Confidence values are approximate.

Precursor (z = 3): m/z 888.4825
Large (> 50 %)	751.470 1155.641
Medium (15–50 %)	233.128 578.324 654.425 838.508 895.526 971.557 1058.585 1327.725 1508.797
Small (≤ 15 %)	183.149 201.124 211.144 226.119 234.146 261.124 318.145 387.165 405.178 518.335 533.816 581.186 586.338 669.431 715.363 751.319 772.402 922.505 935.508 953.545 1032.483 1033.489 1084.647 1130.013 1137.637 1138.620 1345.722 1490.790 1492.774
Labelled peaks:
ion	m/z
y2	234.146
y6	654.425
y7	751.470
y8	838.508
y9	895.526
y10	1058.585
y11	1155.641
y11^2+	578.324
y14	1492.774
b6	669.431
b10	971.557
b11	1084.647
b12^2+	586.338
b14	1345.722
b15	1508.797
y11-H2O	1137.637
y11-NH3	1138.620
b10-H2O	953.545
b11-H2O^2+	533.816
b14-H2O	1327.725
b15-H2O	1490.790
internal PL-CO	183.149
internal LS	201.124
internal PL	211.144
internal YP-CO	233.128
internal YP	261.124
internal PYG	318.145
internal PYGS	405.178
internal PPPLI	518.335
First choice: KLLSQVSGASLSSSYPYGSPPPLISK
Probability correct: 0.90
Mods: none; Molecular formula: C121H195N29O38; Monoisotopic mass: 2662.4218 Da; Error: +1.5 ppm; Intensity explained: 85%; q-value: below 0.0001; Organism: Mus musculus; Neutral mass: 2662.426 Da

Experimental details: The biological material was derived from Mus musculus. Conditions of this sample: material: nuclear extract; extract: GFP-trap immunoprecipitate. The protease here was trypsin. Mass spectrometer Q Exactive HF-X, fragmentation HCD.